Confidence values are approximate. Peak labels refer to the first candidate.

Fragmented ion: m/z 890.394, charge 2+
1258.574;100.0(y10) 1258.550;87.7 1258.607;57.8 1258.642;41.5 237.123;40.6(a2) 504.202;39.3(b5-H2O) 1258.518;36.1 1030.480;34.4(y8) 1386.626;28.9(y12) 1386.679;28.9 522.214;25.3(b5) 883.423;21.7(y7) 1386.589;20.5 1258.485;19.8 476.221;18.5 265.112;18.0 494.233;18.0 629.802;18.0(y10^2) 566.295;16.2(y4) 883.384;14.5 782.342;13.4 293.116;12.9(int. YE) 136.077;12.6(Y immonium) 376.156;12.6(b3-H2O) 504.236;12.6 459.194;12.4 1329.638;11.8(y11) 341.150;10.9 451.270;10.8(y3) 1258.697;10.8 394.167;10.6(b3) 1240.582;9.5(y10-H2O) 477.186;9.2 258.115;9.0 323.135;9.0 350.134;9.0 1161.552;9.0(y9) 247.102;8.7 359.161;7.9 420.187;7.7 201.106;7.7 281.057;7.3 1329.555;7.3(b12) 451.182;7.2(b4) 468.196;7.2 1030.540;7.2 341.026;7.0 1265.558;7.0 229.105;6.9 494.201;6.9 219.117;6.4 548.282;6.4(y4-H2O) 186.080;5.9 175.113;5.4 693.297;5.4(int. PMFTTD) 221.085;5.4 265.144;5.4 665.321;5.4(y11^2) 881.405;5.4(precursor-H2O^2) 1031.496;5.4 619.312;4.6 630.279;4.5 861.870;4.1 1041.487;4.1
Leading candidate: TYEGAPMFTTDDYLR 99%
Modified residues: none; Theoretical neutral mass: 1778.7822 Da; Share of listed intensity explained: 43%; Cleavages seen: 8 of 14; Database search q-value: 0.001; Protein's organism: Opisthorchis viverrini

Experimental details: The sample originates from Opisthorchis viverrini. The proteins underwent trypsin digestion. Instrument | TripleTOF 6600.